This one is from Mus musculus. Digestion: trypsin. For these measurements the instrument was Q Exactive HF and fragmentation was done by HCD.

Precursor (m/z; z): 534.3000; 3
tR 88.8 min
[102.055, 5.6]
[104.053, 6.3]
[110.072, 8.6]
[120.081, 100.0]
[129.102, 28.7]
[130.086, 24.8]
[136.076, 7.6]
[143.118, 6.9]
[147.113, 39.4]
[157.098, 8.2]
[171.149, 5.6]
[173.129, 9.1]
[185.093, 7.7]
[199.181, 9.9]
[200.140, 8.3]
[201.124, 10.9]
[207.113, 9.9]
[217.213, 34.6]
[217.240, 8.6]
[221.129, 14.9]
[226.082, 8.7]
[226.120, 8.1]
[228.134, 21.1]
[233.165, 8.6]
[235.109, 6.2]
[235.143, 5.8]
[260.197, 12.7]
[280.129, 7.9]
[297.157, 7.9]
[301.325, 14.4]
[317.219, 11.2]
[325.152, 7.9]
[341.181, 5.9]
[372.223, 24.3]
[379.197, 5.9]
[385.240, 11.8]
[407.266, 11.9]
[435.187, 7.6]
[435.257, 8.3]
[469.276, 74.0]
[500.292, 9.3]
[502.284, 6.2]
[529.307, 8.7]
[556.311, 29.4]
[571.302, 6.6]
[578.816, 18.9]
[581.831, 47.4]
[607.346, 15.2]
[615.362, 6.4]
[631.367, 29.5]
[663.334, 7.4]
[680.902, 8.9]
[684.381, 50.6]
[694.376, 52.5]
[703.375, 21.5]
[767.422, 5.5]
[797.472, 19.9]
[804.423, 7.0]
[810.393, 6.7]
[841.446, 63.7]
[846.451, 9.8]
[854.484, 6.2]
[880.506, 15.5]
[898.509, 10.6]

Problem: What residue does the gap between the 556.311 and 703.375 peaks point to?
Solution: Spacing 147.064 -> phenylalanine (F), residue mass 147.068.

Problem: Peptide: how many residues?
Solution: 13 residues in total.

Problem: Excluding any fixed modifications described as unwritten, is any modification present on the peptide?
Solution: Modifications to report: none.

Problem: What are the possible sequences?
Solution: LLRWDLTFSPPQK - very strong

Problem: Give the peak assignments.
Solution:
ion	m/z
y_1	147.113
y_3	372.223
y_4	469.276
y_4++	235.143
y_5	556.311
y_6	703.375
y_7	804.423
b_5	684.381
b_6	797.472
b_7	898.509
y_1-H2O	129.102
y_1-NH3	130.086
b_7-H2O	880.506
a_2	199.181
int(LRWD)	571.302
imm F	120.081